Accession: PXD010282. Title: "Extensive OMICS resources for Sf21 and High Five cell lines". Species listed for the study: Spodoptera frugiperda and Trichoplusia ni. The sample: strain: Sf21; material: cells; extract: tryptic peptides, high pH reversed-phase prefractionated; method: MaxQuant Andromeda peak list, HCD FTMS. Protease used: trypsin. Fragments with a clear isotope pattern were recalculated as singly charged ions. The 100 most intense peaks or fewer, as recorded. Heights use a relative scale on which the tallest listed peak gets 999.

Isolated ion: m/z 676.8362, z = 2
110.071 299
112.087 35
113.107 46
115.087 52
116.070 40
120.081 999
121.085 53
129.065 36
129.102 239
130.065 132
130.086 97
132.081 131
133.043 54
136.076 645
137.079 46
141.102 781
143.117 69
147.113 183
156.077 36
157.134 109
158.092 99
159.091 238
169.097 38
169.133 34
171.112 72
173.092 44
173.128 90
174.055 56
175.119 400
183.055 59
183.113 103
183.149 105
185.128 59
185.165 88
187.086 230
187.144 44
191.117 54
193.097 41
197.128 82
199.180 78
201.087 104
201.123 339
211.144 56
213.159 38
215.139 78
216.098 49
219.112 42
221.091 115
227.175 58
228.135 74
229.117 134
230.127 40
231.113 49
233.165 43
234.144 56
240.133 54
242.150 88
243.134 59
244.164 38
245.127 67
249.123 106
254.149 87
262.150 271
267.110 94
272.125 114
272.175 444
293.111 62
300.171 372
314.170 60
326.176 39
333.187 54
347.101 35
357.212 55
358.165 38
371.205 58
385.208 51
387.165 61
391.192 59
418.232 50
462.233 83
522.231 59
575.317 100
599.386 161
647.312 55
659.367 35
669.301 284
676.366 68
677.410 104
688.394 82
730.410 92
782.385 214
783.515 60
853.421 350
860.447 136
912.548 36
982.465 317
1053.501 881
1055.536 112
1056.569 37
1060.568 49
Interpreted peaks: 175.119 y1 +R, 262.150 y2 +S, 391.192 y3 +E, 522.231 y4 +M, 669.301 y5 +F, 782.385 y6 +I, 853.421 y7 +A, 982.465 y8 +E, 1053.501 y9 +A, 300.171 b2 +LW, 371.205 b3 +A, 158.092 y1-NH3, 245.127 y2-NH3, 272.175 a2, 272.125 int AEA, 314.170 int EAI, 385.208 int AEAI, 387.165 int WAE, 112.087 immonium R-NH3, 120.081 immonium F, 159.091 immonium W, 121.085 immonium F isotope
Possible sequences:
#1 LWAEAIFMESR (99%)
Formula: C62H93N15O17S
Theoretical neutral mass: 1351.6595 Da
Mass error: -1.2 ppm
Matched intensity: 42%
Bond coverage: 9 of 10
Stretches of unproven order: L1-W2